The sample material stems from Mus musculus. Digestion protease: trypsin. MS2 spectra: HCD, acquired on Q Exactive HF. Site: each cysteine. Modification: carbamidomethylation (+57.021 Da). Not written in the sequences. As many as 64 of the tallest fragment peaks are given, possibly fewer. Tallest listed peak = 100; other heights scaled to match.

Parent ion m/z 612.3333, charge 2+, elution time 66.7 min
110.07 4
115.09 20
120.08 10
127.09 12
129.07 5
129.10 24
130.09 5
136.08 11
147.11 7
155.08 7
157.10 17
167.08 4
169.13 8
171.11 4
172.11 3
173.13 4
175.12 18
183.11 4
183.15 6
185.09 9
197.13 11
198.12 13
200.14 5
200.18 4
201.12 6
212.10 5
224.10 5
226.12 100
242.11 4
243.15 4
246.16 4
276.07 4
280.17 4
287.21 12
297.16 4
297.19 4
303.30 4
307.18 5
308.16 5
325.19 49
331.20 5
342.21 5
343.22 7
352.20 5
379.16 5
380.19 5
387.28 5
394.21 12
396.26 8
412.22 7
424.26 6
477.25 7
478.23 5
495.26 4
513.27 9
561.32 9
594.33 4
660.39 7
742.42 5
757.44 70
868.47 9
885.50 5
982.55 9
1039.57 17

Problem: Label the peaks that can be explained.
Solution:
175.12: y(1)
561.32: y(4)
660.39: y(5)
757.44: y(6)
885.50: y(7)
982.55: y(8)
1039.57: y(9)
185.09: b(2)
242.11: b(3)
868.47: y(7)-17
167.08: b(2)-18
224.10: b(3)-18
157.10: a(2)
325.19: int QPV
380.19: int PGPQ
477.25: int PGPQP

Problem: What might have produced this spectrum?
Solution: SPGPQPVLCLR
Estimated confidence: 99%
Other contenders: none close